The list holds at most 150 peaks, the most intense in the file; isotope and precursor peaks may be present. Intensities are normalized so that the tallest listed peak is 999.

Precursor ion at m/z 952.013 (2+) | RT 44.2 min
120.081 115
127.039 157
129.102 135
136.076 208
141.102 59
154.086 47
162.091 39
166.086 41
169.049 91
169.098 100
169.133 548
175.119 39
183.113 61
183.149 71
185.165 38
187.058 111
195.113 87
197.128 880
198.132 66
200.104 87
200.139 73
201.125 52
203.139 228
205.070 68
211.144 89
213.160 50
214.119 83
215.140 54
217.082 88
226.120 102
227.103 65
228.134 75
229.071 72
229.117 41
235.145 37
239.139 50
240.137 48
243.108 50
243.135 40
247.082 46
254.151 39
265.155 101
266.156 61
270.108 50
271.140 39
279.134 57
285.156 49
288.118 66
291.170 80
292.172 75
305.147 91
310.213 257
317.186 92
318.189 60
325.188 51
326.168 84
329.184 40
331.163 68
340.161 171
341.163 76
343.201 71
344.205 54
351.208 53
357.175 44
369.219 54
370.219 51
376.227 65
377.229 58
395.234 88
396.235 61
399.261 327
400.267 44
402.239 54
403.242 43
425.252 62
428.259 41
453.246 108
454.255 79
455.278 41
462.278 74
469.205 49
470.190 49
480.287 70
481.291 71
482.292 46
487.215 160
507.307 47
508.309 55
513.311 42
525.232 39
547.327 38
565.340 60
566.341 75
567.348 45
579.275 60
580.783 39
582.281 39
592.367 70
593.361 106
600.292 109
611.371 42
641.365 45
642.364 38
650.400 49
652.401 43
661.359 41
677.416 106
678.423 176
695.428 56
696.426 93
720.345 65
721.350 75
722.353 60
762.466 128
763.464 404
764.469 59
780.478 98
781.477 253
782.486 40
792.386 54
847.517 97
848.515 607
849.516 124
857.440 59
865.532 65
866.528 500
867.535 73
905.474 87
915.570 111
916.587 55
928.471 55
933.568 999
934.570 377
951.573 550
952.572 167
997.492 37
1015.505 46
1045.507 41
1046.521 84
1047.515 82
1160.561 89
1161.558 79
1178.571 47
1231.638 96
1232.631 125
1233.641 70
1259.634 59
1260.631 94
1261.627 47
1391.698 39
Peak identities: 203.14 [y2+ +IA] | 399.26 [y4+ +PV] | 217.08 [b2+ +TD] | 288.12 [b3+ +A] | 487.22 [b5+ +QA] | 857.44 [b8+ +IKE] | 928.47 [b9+ +A] | 1015.51 [b10+ +S] | 1178.57 [b11+ +Y] | 270.11 [b3-H2O+] | 469.21 [b5-H2O+] | 470.19 [b5-NH3+] | 997.49 [b10-H2O+] | 1160.56 [b11-H2O+] | 580.78 [b11-H2O++] | 1259.63 [b12-H2O+] | 136.08 [Y immonium] | 400.27 [y4+ 13C] | 1161.56 [b11-H2O+ 13C]
Possible sequences: {"TDAQAIKEASYVNIPVIA": "90%"}
Mods: none
Chemical formula: C85H139N21O28
Calculated monoisotopic mass: 1902.0098 Da
Explained intensity: 11%
Bonds covered: 9 of 17
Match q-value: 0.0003
Observed mass: 1902.011 Da

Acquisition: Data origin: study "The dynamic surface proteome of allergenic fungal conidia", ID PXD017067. Conditions of this sample: organism: Alternaria alternata; material: resting conidia. Proteolysis: trypsin. Instrument | Q Exactive.